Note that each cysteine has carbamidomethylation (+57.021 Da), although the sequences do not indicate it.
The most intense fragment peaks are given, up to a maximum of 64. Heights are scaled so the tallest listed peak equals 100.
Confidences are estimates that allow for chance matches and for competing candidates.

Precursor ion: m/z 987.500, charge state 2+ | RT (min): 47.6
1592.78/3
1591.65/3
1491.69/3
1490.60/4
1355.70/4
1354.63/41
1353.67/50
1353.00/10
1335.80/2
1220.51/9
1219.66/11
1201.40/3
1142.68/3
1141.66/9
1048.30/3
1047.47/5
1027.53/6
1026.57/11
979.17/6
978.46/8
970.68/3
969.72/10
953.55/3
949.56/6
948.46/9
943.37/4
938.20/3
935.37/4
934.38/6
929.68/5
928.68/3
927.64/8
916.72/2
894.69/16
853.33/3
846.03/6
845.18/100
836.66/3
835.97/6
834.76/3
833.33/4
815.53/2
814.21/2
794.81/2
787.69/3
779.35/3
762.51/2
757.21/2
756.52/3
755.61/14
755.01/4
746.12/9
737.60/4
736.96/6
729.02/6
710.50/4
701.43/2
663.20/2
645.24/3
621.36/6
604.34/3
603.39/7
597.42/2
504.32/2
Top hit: VSVPTHPDDVGDASLTMVK[Label:13C(6)]
Chance of being right: 99%
Runners-up: none in contention
Formula: C78[13C]6H138N22O30S
Calculated monoisotopic mass: 1972.9871 Da
Share of listed intensity explained: 68%
Backbone bonds with an ion: 8 of 18
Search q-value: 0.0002
Species: Mus musculus
Neutral mass: 1972.985 Da
Fragment assignments:
597.42 → y5
603.39 → b6-H2O
621.36 → b6
746.12 → y14 2+ or b15 2+
755.61 → y7
756.52 → y7 13C
815.53 → b8-H2O
833.33 → b8
845.18 → y16 2+
894.69 → y17 2+
927.64 → y9
928.68 → y9 13C
948.46 → b9
949.56 → b9 13C
1026.57 → y10
1027.53 → y10 13C
1047.47 → b10
1048.30 → b10 13C
1141.66 → y11
1142.68 → y11 13C
1219.66 → b12
1220.51 → b12 13C
1335.80 → y13-H2O
1353.67 → y13
1354.63 → y13 13C

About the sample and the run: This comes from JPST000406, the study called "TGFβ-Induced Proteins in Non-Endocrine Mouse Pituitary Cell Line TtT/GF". The sample derives from Mus musculus. TtT/GF cells SILAC-labelled (light Arg/Lys vs 13C6 Arg/Lys); vehicle (light) mixed with TGFβ or SB431542 (heavy) samples; proteins fractionated into about 24 fractions; LC-MS/MS on LTQ Orbitrap. Experimental condition: strain: TtT/GF; material: cultured cells; silac mix: vehicle (light) and SB431542 TGFβ receptor I inhibitor (heavy); fraction: fraction 3. The proteins had been digested by trypsin. Mass spectrometer used: LTQ Orbitrap. Expect fragment mass errors of up to 0.5 m/z.